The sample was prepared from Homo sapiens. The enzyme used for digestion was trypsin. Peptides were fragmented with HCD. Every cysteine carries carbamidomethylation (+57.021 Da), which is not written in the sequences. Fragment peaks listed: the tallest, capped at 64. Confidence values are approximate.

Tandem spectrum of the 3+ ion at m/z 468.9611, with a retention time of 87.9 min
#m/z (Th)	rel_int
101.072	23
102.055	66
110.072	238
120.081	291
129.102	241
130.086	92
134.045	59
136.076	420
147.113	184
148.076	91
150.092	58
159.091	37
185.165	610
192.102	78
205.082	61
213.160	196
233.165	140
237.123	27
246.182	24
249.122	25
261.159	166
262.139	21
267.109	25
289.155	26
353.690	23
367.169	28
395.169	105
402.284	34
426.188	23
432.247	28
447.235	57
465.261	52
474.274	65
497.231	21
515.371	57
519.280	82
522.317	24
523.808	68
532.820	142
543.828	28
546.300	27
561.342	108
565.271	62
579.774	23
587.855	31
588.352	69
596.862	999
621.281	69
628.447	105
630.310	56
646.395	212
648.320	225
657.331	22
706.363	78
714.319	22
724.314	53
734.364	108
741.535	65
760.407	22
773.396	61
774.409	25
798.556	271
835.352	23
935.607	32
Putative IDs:
- LVAGEHGLIIRVK (prob. 99%)
PTMs: none | Elemental formula: C64H113N19O16 | Calculated mass: 1403.8613 Da | Mass error: +0.1 ppm | Protein's organism: Homo sapiens | Order not shown by the fragments: G4-E5
Assigned peaks: 102.055 = immonium E; 110.072 = immonium H; 129.102 = y(1)-H2O; 130.086 = y(1)-NH3; 147.113 = y(1); 185.165 = a(2); 213.160 = b(2); 246.182 = y(2); 267.109 = internal EH; 395.169 = internal AGEH; 402.284 = y(3); 515.371 = y(4); 561.342 = y(10)^2; 587.855 = y(11)-H2O^2; 588.352 = y(11)-NH3^2; 596.862 = y(11)^2; 628.447 = y(5); 646.395 = y(12)^2; 741.535 = y(6); 798.556 = y(7); 935.607 = y(8)